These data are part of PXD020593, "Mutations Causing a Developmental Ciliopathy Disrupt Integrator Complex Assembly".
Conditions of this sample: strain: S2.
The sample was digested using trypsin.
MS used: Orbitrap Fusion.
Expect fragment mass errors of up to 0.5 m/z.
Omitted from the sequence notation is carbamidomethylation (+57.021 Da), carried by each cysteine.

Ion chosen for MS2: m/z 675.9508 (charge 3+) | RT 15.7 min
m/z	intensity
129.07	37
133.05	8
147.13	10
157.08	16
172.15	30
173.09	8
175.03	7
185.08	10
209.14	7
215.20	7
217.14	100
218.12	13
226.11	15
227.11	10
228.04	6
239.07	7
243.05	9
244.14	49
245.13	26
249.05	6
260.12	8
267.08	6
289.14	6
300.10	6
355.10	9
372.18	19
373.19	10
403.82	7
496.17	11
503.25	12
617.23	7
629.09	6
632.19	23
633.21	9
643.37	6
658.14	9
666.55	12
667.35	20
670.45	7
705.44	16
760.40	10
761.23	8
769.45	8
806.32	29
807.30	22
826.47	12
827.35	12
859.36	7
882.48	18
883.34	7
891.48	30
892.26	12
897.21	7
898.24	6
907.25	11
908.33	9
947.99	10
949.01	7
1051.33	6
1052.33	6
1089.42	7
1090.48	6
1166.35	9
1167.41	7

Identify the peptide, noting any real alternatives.
MIEDQCCDDNIEMKPK
Conf.: firm
Other contenders: none close

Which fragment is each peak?
| m/z | ion |
|---|---|
| 129.07 | y1-H2O |
| 147.13 | y1 |
| 217.14 | a2 |
| 226.11 | y2-H2O |
| 244.14 | y2 |
| 372.18 | y3 |
| 503.25 | y4 |
| 617.23 | b5 |
| 705.44 | y11^2 |
| 760.40 | y12-H2O^2 |
| 769.45 | y12^2 |
| 859.36 | y7 |
| 882.48 | y14-H2O^2 |
| 891.48 | y14^2 |
| 947.99 | y15^2 |
| 1052.33 | b8 |
| 1089.42 | y9 |

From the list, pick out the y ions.
y1, y2, y3, y4, y7, y9, y11, y12, y14 and y15.